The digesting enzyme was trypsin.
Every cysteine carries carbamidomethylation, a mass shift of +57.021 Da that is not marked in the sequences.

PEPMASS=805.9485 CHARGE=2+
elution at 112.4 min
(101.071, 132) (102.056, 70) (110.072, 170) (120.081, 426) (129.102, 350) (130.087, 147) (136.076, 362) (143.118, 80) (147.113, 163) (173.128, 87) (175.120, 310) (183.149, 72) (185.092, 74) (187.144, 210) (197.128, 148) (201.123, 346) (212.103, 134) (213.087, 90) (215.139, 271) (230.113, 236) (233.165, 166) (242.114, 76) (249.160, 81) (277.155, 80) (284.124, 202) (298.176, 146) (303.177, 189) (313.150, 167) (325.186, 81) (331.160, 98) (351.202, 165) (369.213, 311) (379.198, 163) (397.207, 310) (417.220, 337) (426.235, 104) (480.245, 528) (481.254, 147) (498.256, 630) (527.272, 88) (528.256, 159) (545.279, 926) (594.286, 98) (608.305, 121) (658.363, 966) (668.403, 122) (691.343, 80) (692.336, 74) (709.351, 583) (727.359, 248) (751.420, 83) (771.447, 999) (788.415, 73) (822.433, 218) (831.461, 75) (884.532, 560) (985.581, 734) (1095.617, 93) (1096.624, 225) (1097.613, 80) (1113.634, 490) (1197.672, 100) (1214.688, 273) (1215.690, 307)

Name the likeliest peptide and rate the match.
(pyro)-QATLTQTLLIQNGAR
Certainty: confident, 99%

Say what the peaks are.
101.071 [immonium Q]; 175.120 [y1]; 187.144 [int. TL-CO]; 197.128 [int. TL-H2O]; 212.103 [int. TQ-H2O]; 215.139 [int. TL]; 230.113 [int. TQ]; 284.124 [b3]; 303.177 [y3]; 313.150 [int. TQT-H2O]; 331.160 [int. TQT]; 369.213 [a4]; 379.198 [b4-H2O]; 397.207 [b4]; 417.220 [y4]; 480.245 [b5-H2O]; 498.256 [b5]; 528.256 [y5-NH3]; 545.279 [y5]; 608.305 [b6-H2O]; 658.363 [y6]; 709.351 [b7-H2O]; 727.359 [b7]; 771.447 [y7]; 822.433 [b8-H2O]; 884.532 [y8]; 985.581 [y9]; 1095.617 [y10-H2O]; 1113.634 [y10]; 1214.688 [y11]; 1215.690 [y11 iso1]